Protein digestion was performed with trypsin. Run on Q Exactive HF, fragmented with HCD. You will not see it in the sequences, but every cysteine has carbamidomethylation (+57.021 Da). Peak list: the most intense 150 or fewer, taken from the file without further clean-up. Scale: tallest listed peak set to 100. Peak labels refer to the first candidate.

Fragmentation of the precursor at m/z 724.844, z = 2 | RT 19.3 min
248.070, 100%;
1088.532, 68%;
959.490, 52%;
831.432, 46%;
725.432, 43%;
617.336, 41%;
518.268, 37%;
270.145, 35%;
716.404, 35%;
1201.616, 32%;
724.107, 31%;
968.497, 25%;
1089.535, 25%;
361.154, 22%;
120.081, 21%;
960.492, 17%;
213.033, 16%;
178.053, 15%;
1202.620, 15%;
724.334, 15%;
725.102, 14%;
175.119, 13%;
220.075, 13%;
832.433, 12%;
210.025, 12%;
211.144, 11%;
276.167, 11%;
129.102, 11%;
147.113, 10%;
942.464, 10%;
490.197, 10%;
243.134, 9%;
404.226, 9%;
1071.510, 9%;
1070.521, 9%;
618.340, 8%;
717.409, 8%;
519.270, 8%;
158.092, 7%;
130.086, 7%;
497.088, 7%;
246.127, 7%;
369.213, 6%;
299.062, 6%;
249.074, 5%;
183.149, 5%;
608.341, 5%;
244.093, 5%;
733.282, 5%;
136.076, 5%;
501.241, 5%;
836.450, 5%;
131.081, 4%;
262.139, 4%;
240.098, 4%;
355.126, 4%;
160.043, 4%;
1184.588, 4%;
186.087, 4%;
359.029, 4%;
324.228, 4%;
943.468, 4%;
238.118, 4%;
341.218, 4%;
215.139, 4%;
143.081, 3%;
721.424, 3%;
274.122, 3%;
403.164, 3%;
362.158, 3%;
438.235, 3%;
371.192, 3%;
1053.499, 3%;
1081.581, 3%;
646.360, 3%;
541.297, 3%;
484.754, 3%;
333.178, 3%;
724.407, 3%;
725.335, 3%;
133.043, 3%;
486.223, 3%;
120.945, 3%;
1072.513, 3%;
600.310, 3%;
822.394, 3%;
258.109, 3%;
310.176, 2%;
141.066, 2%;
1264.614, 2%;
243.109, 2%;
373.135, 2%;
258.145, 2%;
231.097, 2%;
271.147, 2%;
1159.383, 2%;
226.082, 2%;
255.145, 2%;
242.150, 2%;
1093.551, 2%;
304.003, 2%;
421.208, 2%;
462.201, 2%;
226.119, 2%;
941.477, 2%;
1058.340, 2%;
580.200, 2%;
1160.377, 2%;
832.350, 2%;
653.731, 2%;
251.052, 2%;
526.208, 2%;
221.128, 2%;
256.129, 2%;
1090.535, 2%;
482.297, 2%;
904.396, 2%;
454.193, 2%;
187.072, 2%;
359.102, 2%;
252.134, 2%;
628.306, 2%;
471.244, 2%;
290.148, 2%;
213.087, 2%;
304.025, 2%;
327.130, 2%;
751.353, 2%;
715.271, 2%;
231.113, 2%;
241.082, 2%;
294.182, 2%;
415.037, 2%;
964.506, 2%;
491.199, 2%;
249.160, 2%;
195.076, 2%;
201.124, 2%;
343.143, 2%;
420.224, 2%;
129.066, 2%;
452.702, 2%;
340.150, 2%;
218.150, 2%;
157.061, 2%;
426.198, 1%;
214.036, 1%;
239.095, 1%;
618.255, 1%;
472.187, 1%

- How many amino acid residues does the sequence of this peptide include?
  The peptide is 12 residues long.

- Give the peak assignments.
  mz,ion
175.119,y1
276.167,y2
404.226,y3
518.268,y4
617.336,y5
716.404,y6
831.432,y7
959.490,y8
1088.532,y9
1201.616,y10
248.070,b2
361.154,b3
490.197,b4
618.255,b5
733.282,b6
832.350,b7
158.092,y1-NH3
501.241,y4-NH3
600.310,y5-NH3
941.477,y8-H2O
942.464,y8-NH3
471.244,y8-H2O++
1070.521,y9-H2O
1071.510,y9-NH3
1184.588,y10-NH3
343.143,b3-H2O
472.187,b4-H2O
715.271,b6-H2O
220.075,a2
462.201,a4
215.139,IE-CO internal
240.098,EQ-H2O internal
243.109,NQ internal
243.134,IE internal
244.093,QD internal
246.127,CI-CO internal
258.109,EQ internal
274.122,CI internal
355.126,EQD-H2O internal
371.192,IEQ internal
373.135,EQD internal
403.164,CIE internal
486.223,IEQD internal
133.043,immonium C(cam)
249.074,b2 isotope
362.158,b3 isotope
491.199,b4 isotope
519.270,y4 isotope
618.340,y5 isotope
717.409,y6 isotope
832.433,y7 isotope
943.468,y8-NH3 isotope
960.492,y8 isotope
1072.513,y9-NH3 isotope
1089.535,y9 isotope
1090.535,y9 2nd isotope
1202.620,y10 isotope

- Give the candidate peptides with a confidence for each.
  SCIEQDVVNQTR
Estimated probability: 0.99
Likely also present: ASPLLPANHVTMAK (2+), giving y1 147.113, y2 218.150, b3 256.129, b4 369.213, b5 482.297, y9 968.497, y10 1081.581